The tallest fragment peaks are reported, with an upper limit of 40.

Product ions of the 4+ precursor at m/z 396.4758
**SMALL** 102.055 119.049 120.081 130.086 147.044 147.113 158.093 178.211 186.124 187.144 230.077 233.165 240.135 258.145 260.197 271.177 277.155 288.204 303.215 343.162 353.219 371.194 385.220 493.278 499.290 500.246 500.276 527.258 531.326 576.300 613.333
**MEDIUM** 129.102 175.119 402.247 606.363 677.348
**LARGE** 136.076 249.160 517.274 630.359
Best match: Y(ph)KKLNILIN(deam)NIR
Match confidence: 85%
Alternative assignments: none
Elemental formula: C69H120N19O21P | Calculated monoisotopic mass: 1581.8644 Da | Error: +6.1 ppm | Explained intensity: 66% | Cleavages seen: 5 of 11 | Precursor neutral mass: 1581.874 Da
Fragment matches: 136.076 = immonium Y, 158.093 = y1-17, 175.119 = y1, 230.077 = internal N(deam)N, 271.177 = y2-17, 288.204 = y2, 343.162 = internal IN(deam)N, 385.220 = y3-17, 402.247 = y3, 517.274 = y4, 630.359 = y5

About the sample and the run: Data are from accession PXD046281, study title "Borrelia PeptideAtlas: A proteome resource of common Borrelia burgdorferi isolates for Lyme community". The material is from Borreliella burgdorferi.